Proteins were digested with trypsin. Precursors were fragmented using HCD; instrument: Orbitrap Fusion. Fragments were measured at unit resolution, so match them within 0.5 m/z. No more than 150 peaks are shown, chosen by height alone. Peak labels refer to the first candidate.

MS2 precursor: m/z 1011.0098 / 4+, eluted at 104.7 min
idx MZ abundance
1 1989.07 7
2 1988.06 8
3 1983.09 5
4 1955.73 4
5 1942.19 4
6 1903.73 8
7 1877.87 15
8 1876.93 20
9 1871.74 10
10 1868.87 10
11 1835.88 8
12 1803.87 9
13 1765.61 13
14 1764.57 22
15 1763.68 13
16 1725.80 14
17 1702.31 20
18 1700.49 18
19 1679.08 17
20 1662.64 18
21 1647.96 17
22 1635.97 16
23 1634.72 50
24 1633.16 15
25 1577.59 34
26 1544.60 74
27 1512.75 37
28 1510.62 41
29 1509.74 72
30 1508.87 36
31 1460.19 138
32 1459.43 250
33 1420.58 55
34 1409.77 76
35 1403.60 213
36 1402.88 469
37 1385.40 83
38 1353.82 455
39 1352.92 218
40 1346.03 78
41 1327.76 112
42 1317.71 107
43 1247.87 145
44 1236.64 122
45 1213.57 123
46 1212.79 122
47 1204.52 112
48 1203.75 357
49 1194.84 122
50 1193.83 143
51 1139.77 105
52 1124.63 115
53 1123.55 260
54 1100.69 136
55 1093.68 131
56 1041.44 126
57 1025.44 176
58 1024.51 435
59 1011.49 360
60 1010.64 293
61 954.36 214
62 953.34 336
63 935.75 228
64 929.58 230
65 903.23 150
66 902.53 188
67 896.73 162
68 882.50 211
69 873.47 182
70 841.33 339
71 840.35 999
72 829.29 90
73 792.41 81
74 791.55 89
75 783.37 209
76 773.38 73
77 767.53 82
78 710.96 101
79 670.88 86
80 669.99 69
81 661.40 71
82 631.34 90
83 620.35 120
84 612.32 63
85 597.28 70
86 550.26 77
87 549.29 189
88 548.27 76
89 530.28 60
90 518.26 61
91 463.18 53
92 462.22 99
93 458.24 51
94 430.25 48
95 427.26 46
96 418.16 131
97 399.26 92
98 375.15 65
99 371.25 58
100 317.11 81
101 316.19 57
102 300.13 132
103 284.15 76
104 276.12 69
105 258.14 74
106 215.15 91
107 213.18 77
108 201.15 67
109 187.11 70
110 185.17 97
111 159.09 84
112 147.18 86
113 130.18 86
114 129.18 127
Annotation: y1 = 147.18, y2 = 276.12, y3 = 462.22, y4 = 549.29, y5 = 620.35, y6 = 783.37, y7 = 840.35, y8 = 953.34, y9 = 1024.51, y10 = 1123.55, y11 = 1236.64, b2 = 201.15, b3 = 316.19, b4 = 430.25, b12++ = 661.40, b13 = 1420.58, b13++ = 710.96, b14++ = 767.53, b16++ = 882.50, b17 = 1876.93, b21++ = 1139.77, b22++ = 1203.75, b25+++ = 902.53, b26++ = 1402.88, b26+++ = 935.75, b27++ = 1459.43, b28++ = 1508.87, b29++ = 1544.60, b34+++ = 1193.83, y1-H2O = 129.18, y2-H2O = 258.14, y12-H2O = 1317.71, b6-H2O = 612.32, b13-NH3 = 1403.60, immonium W = 159.09, y4 iso1 = 550.26, y7 iso1 = 841.33, y8 iso1 = 954.36, y9 iso1 = 1025.44, y10 iso1 = 1124.63, b17 iso1 = 1877.87
Candidate sequences:
1. ISDNTVMTTSRDVLETLGTDKQPSDVLVALGYASWEK selected as M+1 | 0.90
Modified residues: none
Molecular formula: C175H283N45O62S
Monoisotopic mass: 4039.0096 Da
Share of listed intensity explained: 54%
Cleavages seen: 22 of 36